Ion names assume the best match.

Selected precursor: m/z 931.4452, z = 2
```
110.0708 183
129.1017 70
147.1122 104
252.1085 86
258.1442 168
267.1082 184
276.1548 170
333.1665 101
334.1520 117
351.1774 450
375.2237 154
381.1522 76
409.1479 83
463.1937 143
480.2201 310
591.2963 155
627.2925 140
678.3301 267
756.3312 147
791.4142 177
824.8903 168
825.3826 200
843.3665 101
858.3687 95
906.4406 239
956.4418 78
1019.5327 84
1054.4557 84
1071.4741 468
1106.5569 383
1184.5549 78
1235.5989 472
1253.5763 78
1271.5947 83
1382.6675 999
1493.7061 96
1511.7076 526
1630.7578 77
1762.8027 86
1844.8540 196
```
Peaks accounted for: y1 +K 147.1122 | y2 +E 276.1548 | y3 +V 375.2237 | y5 +SE 591.2963 | y6 +S 678.3301 | y7 +L 791.4142 | y8 +D 906.4406 | y9 +L 1019.5327 | y10 +S 1106.5569 | y11 +E 1235.5989 | y12 +F 1382.6675 | y13 +E 1511.7076 | y14++ +H 824.8903 | y15 +N 1762.8027 | b3 +VNH 351.1774 | b4 +E 480.2201 | b5 +F 627.2925 | b6 +E 756.3312 | b7 +S 843.3665 | b8 +L 956.4418 | b9 +D 1071.4741 | b10 +L 1184.5549 | b11 +S 1271.5947 | y1-H2O 129.1017 | y2-H2O 258.1442 | y13-H2O 1493.7061 | y14-H2O 1630.7578 | b3-H2O 333.1665 | b3-NH3 334.1520 | b4-NH3 463.1937 | b9-NH3 1054.4557 | b11-H2O 1253.5763 | internal NH 252.1085 | internal HE 267.1082 | internal NHE 381.1522 | imm(H) 110.0708
Call: VNHEFESLDLSSEVEK (confidence 0.99)
Modifications: none | Bond coverage: 14 of 15 | From protein: Phosphoribosylformylglycinamidine synthase subunit PurL (purL, P65900) | Location: 597-612 | Residues the ladder does not order: S12-E13

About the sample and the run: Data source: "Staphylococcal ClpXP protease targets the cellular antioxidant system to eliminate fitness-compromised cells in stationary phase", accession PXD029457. Material from Staphylococcus aureus was analysed. Protease used: trypsin. The data come from Orbitrap Fusion Lumos.